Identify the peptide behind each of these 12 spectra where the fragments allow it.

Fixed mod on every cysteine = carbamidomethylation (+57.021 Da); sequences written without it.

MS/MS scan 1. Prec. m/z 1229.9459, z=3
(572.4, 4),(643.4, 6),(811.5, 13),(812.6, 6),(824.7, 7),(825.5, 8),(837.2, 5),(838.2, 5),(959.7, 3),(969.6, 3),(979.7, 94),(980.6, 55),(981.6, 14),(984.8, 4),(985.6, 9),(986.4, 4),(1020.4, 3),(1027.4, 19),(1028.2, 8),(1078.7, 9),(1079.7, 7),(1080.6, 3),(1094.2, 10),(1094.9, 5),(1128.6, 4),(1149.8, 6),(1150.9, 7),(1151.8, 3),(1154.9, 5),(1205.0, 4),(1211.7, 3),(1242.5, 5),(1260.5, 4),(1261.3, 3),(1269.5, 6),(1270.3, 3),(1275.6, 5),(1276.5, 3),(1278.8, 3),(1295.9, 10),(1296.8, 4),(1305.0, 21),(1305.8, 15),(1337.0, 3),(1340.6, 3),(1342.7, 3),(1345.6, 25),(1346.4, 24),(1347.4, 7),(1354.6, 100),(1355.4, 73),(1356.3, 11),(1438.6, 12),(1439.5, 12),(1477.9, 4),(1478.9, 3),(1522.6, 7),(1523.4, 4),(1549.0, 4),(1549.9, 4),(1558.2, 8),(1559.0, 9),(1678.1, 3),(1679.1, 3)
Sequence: ATLIAGLVAQHEAAMAEEGEEGGATEAVPAPAAPAASAR selected as M+2 (confidence 45%); else ATLIAGLVAQ[+0.9840]HEAAMAEEGEEGGATEAVPAPAAPAASAR selected as M+1 (confidence 40%)
A deamidated peptide is hard to tell from a heavier isotope of the unmodified one.
Precursor neutral mass: 3686.816 Da (M+2 peak)
Assigned peaks (first sequence): b28^2 at 1354.6 | y11 at 979.7 | y11 iso1 at 980.6 | b27^2 at 1305.0 | y9 at 811.5 | b30^2 or y30^2 at 1438.6 | b27-H2O^2 at 1295.9 | y12 at 1078.7 | y12 iso1 at 1079.7 | y7 at 643.4 | y13 at 1149.8 | y9 iso1 at 812.6 | b15 at 1477.9 | y6 at 572.4 | b15 iso1 at 1478.9 | b17 at 1678.1 | y14 at 1278.8 | b17 iso1 at 1679.1

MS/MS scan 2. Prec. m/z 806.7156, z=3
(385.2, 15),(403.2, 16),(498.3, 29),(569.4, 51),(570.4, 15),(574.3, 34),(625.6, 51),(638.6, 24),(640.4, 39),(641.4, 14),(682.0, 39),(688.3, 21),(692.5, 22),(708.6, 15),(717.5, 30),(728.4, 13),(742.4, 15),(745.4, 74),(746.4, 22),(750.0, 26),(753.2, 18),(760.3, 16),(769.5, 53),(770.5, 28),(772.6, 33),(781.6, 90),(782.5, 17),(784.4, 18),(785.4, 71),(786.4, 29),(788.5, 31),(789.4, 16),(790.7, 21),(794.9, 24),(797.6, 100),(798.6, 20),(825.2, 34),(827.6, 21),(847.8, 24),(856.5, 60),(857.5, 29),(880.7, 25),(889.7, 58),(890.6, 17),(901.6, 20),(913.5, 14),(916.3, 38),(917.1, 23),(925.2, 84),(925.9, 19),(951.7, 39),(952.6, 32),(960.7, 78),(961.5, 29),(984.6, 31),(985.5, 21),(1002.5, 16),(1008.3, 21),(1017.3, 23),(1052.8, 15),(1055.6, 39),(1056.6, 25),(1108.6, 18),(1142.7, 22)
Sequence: ALEALAAESGAASGSETVGGNGNGGGGR selected as M+1 (confidence 99%)
Chemical formula: C95H157N33O41
Precursor neutral mass: 2417.125 Da (M+1 peak)
Assigned peaks: y19^2 at 781.6 | y22^2 at 925.2 | y23^2 at 960.7 | y9 at 745.4 | b9 at 856.5 | y21^2 at 889.7 | b8 at 769.5 | b6 at 569.4 | b12 at 1055.6 | b7 at 640.4 | y16^2 at 682.0 | y7 at 574.3 | y20^2 at 825.2 | b11 at 984.6 | y17^2 at 717.5 | b9 iso1 at 857.5 | b5 at 498.3 | b8 iso1 at 770.5 | b17-H2O^2 at 750.0 | b12 iso1 at 1056.6 | y15^2 at 638.6 | y24^2 at 1017.3 | b13 at 1142.7 | y9 iso1 at 746.4 | b23^2 or y24-H2O^2 at 1008.3 | y8 at 688.3 | y11 at 901.6 | y10-H2O at 784.4 | y18^2 at 753.2 | y5 at 403.2 | y12 at 1002.5 | b4 or y5-H2O at 385.2 | b6 iso1 at 570.4 | y25^2 at 1052.8 | b16^2 or y17-H2O^2 at 708.6 | b7 iso1 at 641.4 | b10 at 913.5

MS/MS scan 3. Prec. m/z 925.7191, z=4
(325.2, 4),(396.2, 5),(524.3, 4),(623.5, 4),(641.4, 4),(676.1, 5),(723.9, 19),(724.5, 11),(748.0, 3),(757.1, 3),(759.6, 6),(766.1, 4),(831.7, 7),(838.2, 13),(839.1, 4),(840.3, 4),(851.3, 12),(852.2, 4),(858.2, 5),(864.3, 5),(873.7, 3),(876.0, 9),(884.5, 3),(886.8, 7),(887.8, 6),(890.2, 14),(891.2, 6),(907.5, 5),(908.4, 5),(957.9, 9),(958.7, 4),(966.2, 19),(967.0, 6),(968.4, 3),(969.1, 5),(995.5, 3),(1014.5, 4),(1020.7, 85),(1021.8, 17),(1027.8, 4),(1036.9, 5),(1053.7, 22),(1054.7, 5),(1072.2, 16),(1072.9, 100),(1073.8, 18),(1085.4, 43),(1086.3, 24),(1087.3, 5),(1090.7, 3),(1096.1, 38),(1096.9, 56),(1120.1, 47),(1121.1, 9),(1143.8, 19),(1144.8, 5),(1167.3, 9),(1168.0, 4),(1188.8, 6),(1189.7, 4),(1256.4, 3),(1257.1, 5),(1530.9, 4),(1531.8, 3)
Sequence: EAAAAAGVYLDRPSSAPSAAAAPHELSLASLSGDYRR selected as M+1 (confidence 90%)
Chemical formula: C159H252N48O54
Precursor neutral mass: 3698.847 Da (M+1 peak)
Assigned peaks: y21^2 at 1085.4 | y32^3 at 1096.1 | y21^3 at 723.9 | y28^3 at 966.2 | y31^3 at 1072.2 | y26^3 at 890.2 | y25^3 at 838.2 | y15^2 at 851.3 | y18^2 at 957.9 | y35^3 at 1167.3 | b12 at 1188.8 | b5-H2O at 396.2 | b18^2 at 858.2 | y20^2 at 1036.9 | b12 iso1 at 1189.7 | b16 at 1530.9 | b16^2 at 766.1 | b7-H2O at 524.3 | b8 at 641.4 | b8-H2O at 623.5 | b4-H2O at 325.2 | y25^2 at 1256.4 | b16 iso1 at 1531.8

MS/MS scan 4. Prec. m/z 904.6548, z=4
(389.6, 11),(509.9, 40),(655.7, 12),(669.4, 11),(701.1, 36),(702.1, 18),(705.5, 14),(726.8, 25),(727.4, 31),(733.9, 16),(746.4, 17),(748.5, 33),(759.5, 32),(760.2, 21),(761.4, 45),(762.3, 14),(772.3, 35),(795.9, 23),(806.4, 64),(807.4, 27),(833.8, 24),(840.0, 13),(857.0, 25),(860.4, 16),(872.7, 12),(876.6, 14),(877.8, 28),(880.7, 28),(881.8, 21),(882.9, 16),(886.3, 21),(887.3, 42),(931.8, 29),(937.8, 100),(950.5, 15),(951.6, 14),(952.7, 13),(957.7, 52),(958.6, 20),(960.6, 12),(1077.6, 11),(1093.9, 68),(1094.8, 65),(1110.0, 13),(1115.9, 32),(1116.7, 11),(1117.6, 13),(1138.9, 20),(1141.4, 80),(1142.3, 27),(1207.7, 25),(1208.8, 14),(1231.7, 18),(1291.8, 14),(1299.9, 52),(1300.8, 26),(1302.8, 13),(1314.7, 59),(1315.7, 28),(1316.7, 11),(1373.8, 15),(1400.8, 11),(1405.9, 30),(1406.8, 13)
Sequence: RDPNWHPN[+0.9840]GCNLCGQLGHQAANCPNGTINWR (confidence 75%); else RDPNWHPNGCN[+0.9840]LCGQLGHQAANCPNGTINWR (confidence 5%)
Same sequence; the site is what is uncertain.
Precursor neutral mass: 3614.590 Da
Assigned peaks (first sequence): y25^3 at 937.8 | b6 at 806.4 | y8 or b25^3 at 957.7 | y23^2 at 1299.9 | b23^3 at 887.3 | b8^2 at 509.9 | b20^3 at 772.3 | b19^3 at 748.5 | y29^3 at 1115.9 | y25^2 at 1405.9 | b6 iso1 at 807.4 | b21^3 at 795.9 | b7-NH3 at 886.3 | y10 at 1231.7 | y6 at 746.4 | y7 at 860.4 | y12 at 1373.8 | y9 at 1117.6 | y11 at 1302.8 | b5 at 669.4 | y19^2 at 1077.6

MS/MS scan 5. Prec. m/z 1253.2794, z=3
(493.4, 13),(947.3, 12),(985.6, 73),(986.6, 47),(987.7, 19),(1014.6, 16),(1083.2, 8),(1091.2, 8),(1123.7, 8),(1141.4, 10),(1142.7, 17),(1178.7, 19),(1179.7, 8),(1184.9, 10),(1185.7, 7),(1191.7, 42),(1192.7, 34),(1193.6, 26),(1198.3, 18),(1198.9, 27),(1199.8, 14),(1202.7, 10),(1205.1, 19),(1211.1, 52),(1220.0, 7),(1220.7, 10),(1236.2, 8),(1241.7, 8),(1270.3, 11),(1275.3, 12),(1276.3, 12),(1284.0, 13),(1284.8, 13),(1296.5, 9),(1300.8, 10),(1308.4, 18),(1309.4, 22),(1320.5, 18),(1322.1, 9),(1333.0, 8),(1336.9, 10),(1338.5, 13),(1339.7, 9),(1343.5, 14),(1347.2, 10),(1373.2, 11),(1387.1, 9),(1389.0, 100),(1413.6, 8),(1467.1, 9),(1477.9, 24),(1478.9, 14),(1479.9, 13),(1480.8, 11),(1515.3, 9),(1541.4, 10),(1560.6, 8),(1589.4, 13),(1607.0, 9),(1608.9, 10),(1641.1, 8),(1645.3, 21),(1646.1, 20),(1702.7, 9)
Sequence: KPQDNGSASEKPVQQQAGSAAAESAKPTGAWGSGPSFK selected as M+1 (confidence 45%); else KPQDNGSASEKPVQQ[+0.9840]QAGSAAAESAKPTGAWGSGPSFK (confidence 10%); else KPQDNGSASEKPVQQQ[+0.9840]AGSAAAESAKPTGAWGSGPSFK (confidence 10%); else KPQDN[+0.9840]GSASEKPVQQQAGSAAAESAKPTGAWGSGPSFK (confidence 10%)
Precursor neutral mass: 3756.816 Da (M+1 peak)
Assigned peaks (first sequence): y12 at 1191.7 | y12 iso1 at 1192.7 | y15 at 1477.9 | y27^2 at 1308.4 | b11 at 1142.7 | b10 at 1014.6 | y15 iso1 at 1478.9 | b26^2 at 1284.0 | y16 at 1607.0 | y35^2 at 1702.7 | b25^2 at 1220.0

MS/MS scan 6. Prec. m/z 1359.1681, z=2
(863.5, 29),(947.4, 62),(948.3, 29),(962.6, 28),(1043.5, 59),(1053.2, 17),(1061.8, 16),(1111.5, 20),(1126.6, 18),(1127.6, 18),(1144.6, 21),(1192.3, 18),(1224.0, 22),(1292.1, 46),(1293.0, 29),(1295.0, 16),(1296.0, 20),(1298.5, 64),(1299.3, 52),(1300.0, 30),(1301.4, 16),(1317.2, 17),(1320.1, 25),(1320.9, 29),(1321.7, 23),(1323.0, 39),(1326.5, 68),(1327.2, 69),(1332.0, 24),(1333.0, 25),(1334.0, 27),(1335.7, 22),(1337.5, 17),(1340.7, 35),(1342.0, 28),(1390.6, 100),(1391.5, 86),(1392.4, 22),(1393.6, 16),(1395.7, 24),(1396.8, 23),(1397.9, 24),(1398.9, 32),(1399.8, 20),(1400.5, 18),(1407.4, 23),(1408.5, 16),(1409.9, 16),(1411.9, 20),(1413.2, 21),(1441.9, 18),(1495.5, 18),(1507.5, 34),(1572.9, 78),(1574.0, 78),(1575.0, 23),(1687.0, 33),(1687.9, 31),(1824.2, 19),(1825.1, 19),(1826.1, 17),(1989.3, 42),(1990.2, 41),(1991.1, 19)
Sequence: CGLQTGDANLNPDADIVVMTTEILR selected as M+1 (confidence 60%)
Precursor neutral mass: 2716.322 Da (M+1 peak)
Assigned peaks: y14 iso1 at 1574.0 | y14 at 1572.9 | y15 at 1687.0 | y15 iso1 at 1687.9 | y7 at 863.5 | y8 at 962.6 | b11 at 1144.6 | b11-H2O at 1126.6 | y9 at 1061.8

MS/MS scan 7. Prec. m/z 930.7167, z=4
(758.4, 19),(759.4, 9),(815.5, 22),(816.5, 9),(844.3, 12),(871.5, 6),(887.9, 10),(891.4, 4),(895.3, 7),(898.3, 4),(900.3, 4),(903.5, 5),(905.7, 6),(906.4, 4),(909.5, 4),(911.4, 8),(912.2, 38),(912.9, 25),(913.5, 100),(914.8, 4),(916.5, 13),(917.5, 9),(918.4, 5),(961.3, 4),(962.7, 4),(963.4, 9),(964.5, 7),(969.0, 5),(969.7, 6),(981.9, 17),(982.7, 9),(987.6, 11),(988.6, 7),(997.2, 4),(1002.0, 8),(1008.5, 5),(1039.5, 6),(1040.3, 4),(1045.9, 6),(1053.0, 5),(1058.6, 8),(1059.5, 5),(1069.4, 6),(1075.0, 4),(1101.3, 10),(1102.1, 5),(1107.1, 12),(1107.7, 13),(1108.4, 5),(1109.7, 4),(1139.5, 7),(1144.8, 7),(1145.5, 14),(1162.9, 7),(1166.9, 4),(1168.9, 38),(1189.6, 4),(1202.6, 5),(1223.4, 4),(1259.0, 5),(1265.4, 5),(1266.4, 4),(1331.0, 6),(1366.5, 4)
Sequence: TNALNAILFEALAVALHHASATNNAMAATGPDAANDR selected as M+2 (confidence 80%)
Precursor neutral mass: 3718.838 Da (M+2 peak)
Assigned peaks: y8 at 815.5 | y7 at 758.4 | y9 at 916.5 | y10 at 987.6 | b26^3 at 887.9 | y8 iso1 at 816.5 | y9 iso1 at 917.5 | y7 iso1 at 759.4 | b27^3 at 911.4 | y11 at 1058.6 | y10 iso1 at 988.6 | y11 iso1 at 1059.5 | y12 at 1189.6

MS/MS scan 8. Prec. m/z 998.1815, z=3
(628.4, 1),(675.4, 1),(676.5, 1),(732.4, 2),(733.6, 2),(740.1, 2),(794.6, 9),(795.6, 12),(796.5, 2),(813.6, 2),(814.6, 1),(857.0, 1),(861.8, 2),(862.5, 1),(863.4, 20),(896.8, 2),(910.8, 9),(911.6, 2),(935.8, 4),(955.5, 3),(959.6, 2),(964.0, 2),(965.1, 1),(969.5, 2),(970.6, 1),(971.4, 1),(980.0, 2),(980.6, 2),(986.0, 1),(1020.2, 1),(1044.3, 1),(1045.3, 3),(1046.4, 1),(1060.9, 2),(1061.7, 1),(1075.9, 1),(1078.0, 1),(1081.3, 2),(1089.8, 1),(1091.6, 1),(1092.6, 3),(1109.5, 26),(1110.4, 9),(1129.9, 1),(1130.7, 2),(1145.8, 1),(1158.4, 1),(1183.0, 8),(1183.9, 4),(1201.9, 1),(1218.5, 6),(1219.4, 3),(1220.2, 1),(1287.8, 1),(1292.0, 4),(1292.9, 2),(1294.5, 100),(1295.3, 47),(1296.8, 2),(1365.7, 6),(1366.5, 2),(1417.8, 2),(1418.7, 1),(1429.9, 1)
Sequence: YVFFAFPHIAINSEGEMGALSRPGRPK selected as M+1 (confidence 55%); else YVFFAFPHIAIN[+0.9840]SEGEMGALSRPGRPK (confidence 35%)
A deamidated peptide is hard to tell from a heavier isotope of the unmodified one.
Precursor neutral mass: 2991.523 Da (M+1 peak)
Assigned peaks (first sequence): y21^2 at 1109.5 | y25^3 or y8 at 910.8 | y18^2 at 935.8 | y24^2 at 1292.0 | y20^2 at 1060.9

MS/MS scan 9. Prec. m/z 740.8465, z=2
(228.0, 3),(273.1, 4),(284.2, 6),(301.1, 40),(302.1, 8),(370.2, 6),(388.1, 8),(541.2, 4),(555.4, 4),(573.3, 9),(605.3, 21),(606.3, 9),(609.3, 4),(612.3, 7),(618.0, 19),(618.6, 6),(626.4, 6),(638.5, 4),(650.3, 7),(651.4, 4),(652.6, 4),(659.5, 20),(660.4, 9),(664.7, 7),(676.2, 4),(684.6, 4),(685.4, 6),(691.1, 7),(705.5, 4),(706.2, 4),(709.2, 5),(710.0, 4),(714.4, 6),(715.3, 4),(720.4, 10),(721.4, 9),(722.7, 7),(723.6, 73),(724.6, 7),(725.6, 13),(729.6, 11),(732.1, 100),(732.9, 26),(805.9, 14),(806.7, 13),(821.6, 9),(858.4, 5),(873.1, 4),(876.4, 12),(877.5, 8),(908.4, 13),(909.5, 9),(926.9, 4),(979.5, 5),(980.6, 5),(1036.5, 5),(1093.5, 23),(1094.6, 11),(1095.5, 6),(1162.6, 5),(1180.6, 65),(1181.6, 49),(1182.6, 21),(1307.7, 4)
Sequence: YHSGGASTN[+0.9840]SIVMR (confidence 99%)
Chemical formula: C61H97N19O22S
Precursor neutral mass: 1479.678 Da
Assigned peaks: p-H2O^2 at 732.1 | y12 at 1180.6 | y12 iso1 at 1181.6 | b2 at 301.1 | y11 at 1093.5 | y5 at 605.3 | y13^2 at 659.5 | y8 at 908.4 | b9 at 876.4 | y11 iso1 at 1094.6 | y6 at 720.4 | b6 at 573.3 | y5 iso1 at 606.3 | y8 iso1 at 909.5 | y7 at 821.6 | b9 iso1 at 877.5 | b3-H2O at 370.2 | y9 at 979.5 | y12-H2O at 1162.6 | b9-H2O at 858.4 | y10 at 1036.5 | a2 at 273.1 | b6-H2O at 555.4

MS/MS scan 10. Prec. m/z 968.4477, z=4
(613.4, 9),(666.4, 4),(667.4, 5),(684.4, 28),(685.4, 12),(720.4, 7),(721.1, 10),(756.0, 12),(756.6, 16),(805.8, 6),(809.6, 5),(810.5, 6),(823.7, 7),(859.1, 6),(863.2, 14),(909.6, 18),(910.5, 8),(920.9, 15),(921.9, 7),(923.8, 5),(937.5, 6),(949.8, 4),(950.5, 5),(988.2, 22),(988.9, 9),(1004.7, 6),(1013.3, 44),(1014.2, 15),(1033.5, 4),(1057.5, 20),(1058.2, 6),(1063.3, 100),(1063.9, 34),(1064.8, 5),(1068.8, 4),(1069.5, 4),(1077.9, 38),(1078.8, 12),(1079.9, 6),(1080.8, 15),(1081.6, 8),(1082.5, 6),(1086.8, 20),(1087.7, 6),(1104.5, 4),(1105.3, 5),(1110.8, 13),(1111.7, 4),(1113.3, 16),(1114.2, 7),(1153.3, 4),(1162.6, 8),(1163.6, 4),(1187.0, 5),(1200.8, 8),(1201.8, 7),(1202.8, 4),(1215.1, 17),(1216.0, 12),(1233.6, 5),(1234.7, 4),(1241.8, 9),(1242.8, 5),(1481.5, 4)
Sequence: AAAAEQAAPQPDDFDFAEANDDVAAEEPAAASAAAAGKPK selected as M+1 (confidence 60%); else AAAAEQAAPQPDDFDFAEAN[+0.9840]DDVAAEEPAAASAAAAGKPK (confidence 25%)
A deamidated peptide is hard to tell from a heavier isotope of the unmodified one.
Precursor neutral mass: 3869.762 Da (M+1 peak)
Assigned peaks (first sequence): y32^3 at 1063.3 | y22^2 at 1013.3 | y23^2 at 1077.9 | b8 at 684.4 | y30^3 at 988.2 | y33^3 at 1086.8 | b10 at 909.6 | y24^2 at 1113.3 | y20^2 at 920.9 | y19^2 at 863.2 | y13 at 1110.8 | y17^2 at 756.0 | b8 iso1 at 685.4 | b7 at 613.4 | b10 iso1 at 910.5 | b8-NH3 at 667.4 | b8-H2O at 666.4 | y13 iso1 at 1111.7 | y30^2 at 1481.5

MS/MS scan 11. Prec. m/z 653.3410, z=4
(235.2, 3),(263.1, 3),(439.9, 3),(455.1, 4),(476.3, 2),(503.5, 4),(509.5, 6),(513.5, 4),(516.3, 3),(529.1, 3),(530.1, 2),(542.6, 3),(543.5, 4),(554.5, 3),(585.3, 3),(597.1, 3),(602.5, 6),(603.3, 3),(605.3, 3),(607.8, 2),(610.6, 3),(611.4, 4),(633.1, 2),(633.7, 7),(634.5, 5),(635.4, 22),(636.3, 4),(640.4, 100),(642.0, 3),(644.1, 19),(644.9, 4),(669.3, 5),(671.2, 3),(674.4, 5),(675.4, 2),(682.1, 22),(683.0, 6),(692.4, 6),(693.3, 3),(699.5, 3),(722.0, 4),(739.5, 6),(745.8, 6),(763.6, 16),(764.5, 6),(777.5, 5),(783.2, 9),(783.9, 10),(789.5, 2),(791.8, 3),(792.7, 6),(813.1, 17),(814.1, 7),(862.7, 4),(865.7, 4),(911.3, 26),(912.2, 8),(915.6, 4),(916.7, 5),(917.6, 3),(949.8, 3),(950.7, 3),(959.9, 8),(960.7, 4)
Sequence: VYLASASPPVVYPNVYGVDMPSRK selected as M+1 (confidence 80%); else VYLASASPPVVYPN[+0.9840]VYGVDMPSRK (confidence 5%)
A deamidated peptide is hard to tell from a heavier isotope of the unmodified one.
Precursor neutral mass: 2609.335 Da (M+1 peak)
Assigned peaks (first sequence): y17^3 at 640.4 | y16^2 at 911.3 | y12^2 at 682.1 | y14^2 at 813.1 | y13^2 at 763.6 | y22^3 at 783.2 | y17^2 at 959.9 | b7 at 692.4 | b7-H2O at 674.4 | b5-H2O at 516.3 | b2 at 263.1 | b7 iso1 at 693.3 | b6 at 605.3 | b7-H2O iso1 at 675.4 | b8 at 789.5

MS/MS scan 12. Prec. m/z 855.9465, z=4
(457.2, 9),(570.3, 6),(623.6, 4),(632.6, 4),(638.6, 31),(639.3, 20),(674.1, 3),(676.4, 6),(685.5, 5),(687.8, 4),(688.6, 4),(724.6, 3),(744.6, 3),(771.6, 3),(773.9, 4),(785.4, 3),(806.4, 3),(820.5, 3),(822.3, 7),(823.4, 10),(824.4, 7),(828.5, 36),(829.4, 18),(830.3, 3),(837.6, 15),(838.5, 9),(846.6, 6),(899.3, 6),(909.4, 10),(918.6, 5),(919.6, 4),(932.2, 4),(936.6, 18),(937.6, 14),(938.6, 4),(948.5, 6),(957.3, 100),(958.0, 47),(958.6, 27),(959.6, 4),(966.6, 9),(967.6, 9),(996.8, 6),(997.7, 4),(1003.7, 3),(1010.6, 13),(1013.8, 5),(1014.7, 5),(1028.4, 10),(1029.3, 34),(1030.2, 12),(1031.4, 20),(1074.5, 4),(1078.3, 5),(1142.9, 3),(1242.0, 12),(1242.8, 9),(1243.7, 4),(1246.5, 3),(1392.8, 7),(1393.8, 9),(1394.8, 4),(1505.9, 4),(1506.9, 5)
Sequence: TPEPLSVVLPTEEIPCSGTRPDDNKPTVQIK selected as M+3 (confidence 65%); else TPEPLSVVLPTEEIPCSGTRPDDN[+0.9840]KPTVQIK selected as M+2 (confidence 25%)
A deamidated peptide is hard to tell from a heavier isotope of the unmodified one.
Precursor neutral mass: 3419.757 Da (M+3 peak)
Assigned peaks (first sequence): y17^2 at 957.3 | y15^2 at 828.5 | y17^3 at 638.6 | b9 at 936.6 | b9 iso1 at 937.6 | y22^2 at 1242.0 | b8 at 823.4 | y12-NH3 at 1393.8 | b9-H2O at 918.6 | y6 at 685.5 | y18^2 at 1013.8 | y19^2 at 1078.3 | b14 at 1505.9 | y12-NH3 iso1 at 1394.8 | b9-H2O iso1 at 919.6 | y20^2 at 1142.9 | b23^2 at 1246.5 | b7 at 724.6

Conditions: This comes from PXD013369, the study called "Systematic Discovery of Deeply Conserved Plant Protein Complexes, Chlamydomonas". The sample was obtained from Chlamydomonas reinhardtii. Experimental condition: run type: fraction series; strain: UTEX 2337 (cell wall-less); material: whole cells; extract: nuclear extract (CelLytic PN kit); method: size exclusion fractionation (BioSep-SEC-s4000), Orbitrap Fusion; fraction: 27. The peptides come from proteins digested with trypsin. Low-resolution MS/MS; allow 0.5 m/z on fragment masses.